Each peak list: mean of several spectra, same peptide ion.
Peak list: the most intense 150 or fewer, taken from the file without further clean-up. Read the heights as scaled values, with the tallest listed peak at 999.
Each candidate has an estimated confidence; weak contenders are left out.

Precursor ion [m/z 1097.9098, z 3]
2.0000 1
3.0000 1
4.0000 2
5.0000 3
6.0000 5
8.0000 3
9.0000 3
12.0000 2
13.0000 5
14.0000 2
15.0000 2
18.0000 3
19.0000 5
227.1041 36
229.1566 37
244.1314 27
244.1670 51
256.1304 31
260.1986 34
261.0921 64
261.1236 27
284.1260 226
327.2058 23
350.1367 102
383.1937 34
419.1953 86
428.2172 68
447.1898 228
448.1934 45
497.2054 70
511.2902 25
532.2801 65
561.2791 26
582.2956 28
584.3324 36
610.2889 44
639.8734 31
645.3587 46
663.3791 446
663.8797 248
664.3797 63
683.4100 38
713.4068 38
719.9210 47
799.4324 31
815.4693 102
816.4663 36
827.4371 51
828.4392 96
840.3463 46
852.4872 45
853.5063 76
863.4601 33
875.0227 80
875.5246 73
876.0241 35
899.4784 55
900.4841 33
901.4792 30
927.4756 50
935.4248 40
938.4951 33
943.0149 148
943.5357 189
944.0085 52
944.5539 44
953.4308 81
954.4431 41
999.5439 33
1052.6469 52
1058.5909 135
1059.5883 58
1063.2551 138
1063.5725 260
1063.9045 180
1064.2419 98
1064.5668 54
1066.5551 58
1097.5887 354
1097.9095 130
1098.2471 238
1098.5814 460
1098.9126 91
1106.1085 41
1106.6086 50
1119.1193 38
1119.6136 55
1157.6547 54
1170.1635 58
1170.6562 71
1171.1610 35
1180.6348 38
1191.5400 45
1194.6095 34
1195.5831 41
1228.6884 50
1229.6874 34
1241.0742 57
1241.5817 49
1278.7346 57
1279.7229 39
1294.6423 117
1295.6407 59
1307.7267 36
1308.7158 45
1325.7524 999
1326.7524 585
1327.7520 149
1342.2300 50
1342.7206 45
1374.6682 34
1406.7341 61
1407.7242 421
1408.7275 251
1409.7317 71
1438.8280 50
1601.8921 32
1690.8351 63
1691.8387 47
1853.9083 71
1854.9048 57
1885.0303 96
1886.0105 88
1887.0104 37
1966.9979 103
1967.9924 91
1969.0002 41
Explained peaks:
y2 +LK: 260.20
y5 +QEQ: 645.36
y7 +GI: 815.47
y9 +DK: 1058.59
y10 +V: 1157.65
y11 +A: 1228.69
y12 +P: 1325.75
y12^2: 663.38
y13 +I: 1438.83
y13^2: 719.92
y14 +Y: 1601.89
y17 +PGE: 1885.03
y17^2: 943.01
y18^2 +I: 999.54
y21^2 +GGV: 1106.11
y22^2 +K: 1170.16
b3 +GYE: 350.14
b4 +F: 497.21
b5 +I: 610.29
b7 +N(+0.98)D: 840.35
b8 +I: 953.43
b11 +KGG: 1195.58
b12 +V: 1294.64
b13 +I: 1407.72
b16 +PGE: 1690.84
b17 +Y: 1853.91
b18 +I: 1967.00
y12-H2O: 1307.73
y12-NH3: 1308.72
b8-H2O: 935.42
a5: 582.30
parent^3: 1097.91
int(DK): 244.13
int(PGE): 284.13
int(GGVI): 327.21
int(PAVD): 383.19
int(GIQE): 428.22
int(PGEY): 447.19
int(PAVDK): 511.29
int(PGEY) isotope: 448.19
y12^2 isotope: 663.88
y12^2 2nd isotope: 664.38
y7 isotope: 816.47
b8 isotope: 954.44
y9 isotope: 1059.59
parent^3 isotope: 1098.25
parent^3 2nd isotope: 1098.58
parent^3 3rd isotope: 1098.91
y21^2 isotope: 1106.61
y22^2 isotope: 1170.66
y22^2 2nd isotope: 1171.16
y11 isotope: 1229.69
b12 isotope: 1295.64
y12 isotope: 1326.75
y12 2nd isotope: 1327.75
b13 isotope: 1408.73
b13 2nd isotope: 1409.73
b16 isotope: 1691.84
b17 isotope: 1854.90
y17 isotope: 1886.01
y17 2nd isotope: 1887.01
b18 isotope: 1967.99
b18 2nd isotope: 1969.00
Putative peptide: GYEFIN(+0.98)DIKGGVIPGEYIPAVDKGIQEQLK
Chance of being right: 99%
Chemical formula: C151H235N35O47
Calculated mass: 3290.7075 Da
Backbone bonds with an ion: 18 of 29
Stretches of unproven order: G1-E3, N6-D7, P14-E16, D22-K23, G24-I25, Q26-Q28, L29-K30

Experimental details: The sample is from Escherichia coli. Fragmentation type: HCD.